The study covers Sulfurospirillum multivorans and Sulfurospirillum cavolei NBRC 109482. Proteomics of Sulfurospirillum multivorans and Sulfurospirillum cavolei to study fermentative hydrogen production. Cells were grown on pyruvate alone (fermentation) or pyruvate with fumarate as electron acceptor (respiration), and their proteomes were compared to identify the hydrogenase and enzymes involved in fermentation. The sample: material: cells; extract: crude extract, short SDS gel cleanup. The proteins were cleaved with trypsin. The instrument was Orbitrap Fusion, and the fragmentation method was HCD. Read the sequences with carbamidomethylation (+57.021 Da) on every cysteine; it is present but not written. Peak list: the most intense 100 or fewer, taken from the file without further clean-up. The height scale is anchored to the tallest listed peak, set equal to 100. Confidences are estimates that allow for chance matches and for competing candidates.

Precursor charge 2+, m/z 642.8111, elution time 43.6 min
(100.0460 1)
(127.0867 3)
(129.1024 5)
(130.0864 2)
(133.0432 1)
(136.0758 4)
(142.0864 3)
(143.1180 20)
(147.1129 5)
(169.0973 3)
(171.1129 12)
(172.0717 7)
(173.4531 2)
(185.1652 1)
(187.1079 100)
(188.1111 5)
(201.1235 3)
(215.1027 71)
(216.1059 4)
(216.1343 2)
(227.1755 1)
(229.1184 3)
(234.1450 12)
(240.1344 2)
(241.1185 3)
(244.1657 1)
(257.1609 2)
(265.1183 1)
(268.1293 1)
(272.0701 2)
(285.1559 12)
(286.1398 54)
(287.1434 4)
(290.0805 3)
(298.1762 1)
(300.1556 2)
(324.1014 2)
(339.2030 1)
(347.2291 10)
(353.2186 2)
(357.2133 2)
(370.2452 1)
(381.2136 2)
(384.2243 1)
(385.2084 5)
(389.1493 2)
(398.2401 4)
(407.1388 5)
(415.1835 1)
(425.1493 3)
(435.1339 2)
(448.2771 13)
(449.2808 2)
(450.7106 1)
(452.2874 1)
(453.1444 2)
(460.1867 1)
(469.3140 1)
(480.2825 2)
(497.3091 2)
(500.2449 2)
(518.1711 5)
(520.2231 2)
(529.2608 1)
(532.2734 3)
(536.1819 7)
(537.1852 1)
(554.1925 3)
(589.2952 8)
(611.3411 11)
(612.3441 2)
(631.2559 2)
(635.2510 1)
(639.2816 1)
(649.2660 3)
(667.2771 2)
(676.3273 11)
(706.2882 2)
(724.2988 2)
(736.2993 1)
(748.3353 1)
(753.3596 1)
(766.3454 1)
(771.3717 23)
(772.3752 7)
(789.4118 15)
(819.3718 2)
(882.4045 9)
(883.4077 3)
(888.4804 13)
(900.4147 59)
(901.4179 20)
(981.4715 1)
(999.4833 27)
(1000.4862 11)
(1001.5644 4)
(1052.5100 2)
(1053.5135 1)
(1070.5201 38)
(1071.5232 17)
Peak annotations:
147.1129	y1
234.1450	y2
347.2291	y3
448.2771	y4
611.3411	y5
771.3717	y6
900.4147	y7
450.7106	y7^2
999.4833	y8
500.2449	y8^2
1070.5201	y9
215.1027	b2
286.1398	b3
385.2084	b4
129.1024	y1-H2O
130.0864	y1-NH3
216.1343	y2-H2O
753.3596	y6-H2O
882.4045	y7-H2O
981.4715	y8-H2O
1052.5100	y9-H2O
268.1293	b3-H2O
187.1079	a2
357.2133	a4
143.1180	internal-VA-CO
171.1129	internal-VA
201.1235	internal-LS
229.1184	internal-VE
265.1183	internal-YT
272.0701	internal-EC-H2O
290.0805	internal-EC
300.1556	internal-AVE
324.1014	internal-CY
389.1493	internal-VEC
407.1388	internal-CYT-H2O
425.1493	internal-CYT
435.1339	internal-ECY-H2O
453.1444	internal-ECY
460.1867	internal-AVEC
554.1925	internal-ECYT
133.0432	Imm-C(cam)
136.0758	Imm-Y
188.1111	a2 isotope
216.1059	b2 isotope
287.1434	b3 isotope
449.2808	y4 isotope
612.3441	y5 isotope
772.3752	y6 isotope
883.4077	y7-H2O isotope
901.4179	y7 isotope
1000.4862	y8 isotope
1053.5135	y9-H2O isotope
1071.5232	y9 isotope
Best hit: DVAVECYTLSK [confident]
Molecular formula: C55H89N13O20S
Monoisotopic mass: 1283.6068 Da
Precursor error: +0.7 ppm
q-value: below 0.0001
Source protein: Aspartate aminotransferase (SMUL_0229, A0AA86AIW2)
Protein positions: 238-248
Protein's organism: Sulfurospirillum multivorans
Probable co-eluting peptide: GNLLVLSGPSGSGK, charge 2, m/z 643.36; its peaks: b2 172.0717, b3 285.1559, b4 398.2401, b5 497.3091, y6 532.2734, y7 589.2952, y8 676.3273, y9 789.4118, y10 888.4804, y11 1001.5644